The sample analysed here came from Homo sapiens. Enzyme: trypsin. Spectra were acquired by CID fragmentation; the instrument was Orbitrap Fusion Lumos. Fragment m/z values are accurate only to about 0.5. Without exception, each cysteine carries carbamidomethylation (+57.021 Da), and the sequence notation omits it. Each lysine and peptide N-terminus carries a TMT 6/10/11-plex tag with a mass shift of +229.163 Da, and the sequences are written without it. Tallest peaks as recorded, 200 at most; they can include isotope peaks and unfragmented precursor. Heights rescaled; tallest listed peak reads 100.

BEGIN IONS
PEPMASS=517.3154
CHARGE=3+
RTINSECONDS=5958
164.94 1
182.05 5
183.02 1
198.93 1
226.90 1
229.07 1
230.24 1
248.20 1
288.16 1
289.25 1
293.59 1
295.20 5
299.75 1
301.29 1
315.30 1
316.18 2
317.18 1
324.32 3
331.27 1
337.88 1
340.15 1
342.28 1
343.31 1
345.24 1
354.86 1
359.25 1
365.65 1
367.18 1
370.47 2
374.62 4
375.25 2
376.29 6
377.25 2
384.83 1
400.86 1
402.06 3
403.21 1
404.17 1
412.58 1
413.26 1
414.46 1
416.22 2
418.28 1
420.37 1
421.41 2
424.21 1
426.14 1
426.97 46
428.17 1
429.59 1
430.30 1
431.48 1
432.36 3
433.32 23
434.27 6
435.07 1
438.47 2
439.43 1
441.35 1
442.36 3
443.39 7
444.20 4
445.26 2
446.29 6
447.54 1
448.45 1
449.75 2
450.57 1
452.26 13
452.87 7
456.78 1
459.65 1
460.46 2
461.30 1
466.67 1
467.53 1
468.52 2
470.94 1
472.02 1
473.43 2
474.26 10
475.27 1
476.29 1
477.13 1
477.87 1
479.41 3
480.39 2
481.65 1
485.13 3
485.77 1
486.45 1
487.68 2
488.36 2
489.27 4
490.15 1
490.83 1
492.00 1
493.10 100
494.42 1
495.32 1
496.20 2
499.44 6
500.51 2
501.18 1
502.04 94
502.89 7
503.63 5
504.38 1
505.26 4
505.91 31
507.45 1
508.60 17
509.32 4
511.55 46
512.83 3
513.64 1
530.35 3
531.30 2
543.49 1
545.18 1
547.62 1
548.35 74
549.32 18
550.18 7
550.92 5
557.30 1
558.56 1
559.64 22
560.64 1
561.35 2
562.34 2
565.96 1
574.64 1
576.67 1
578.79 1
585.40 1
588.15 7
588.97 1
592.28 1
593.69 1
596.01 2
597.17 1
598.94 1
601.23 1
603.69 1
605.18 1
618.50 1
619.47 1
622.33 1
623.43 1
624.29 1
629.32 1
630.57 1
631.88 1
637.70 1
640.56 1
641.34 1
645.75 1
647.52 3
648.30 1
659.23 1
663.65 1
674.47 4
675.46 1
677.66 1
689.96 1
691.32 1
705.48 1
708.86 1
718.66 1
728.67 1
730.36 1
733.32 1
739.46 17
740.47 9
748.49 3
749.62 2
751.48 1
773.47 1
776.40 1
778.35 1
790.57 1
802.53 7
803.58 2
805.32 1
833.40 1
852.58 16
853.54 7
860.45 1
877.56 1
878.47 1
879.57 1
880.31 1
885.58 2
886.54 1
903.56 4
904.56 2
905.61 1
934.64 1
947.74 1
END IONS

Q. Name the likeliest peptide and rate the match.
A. AFLLQTVDGK (firm)

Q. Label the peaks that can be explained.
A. 376.29 -> y1, 377.25 -> y1 iso1, 433.32 -> y2, 434.27 -> y2 iso1, 452.26 -> b6++, 493.10 -> b7-H2O++, 502.04 -> b7++, 511.55 -> precursor-H2O+++, 530.35 -> y3-H2O, 548.35 -> y3, 549.32 -> y3 iso1, 559.64 -> b8++, 647.52 -> y4, 674.47 -> b4, 675.46 -> b4 iso1, 748.49 -> y5, 749.62 -> y5 iso1, 802.53 -> b5, 803.58 -> b5 iso1, 903.56 -> b6, 904.56 -> b6 iso1

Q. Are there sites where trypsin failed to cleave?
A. No missed cleavages.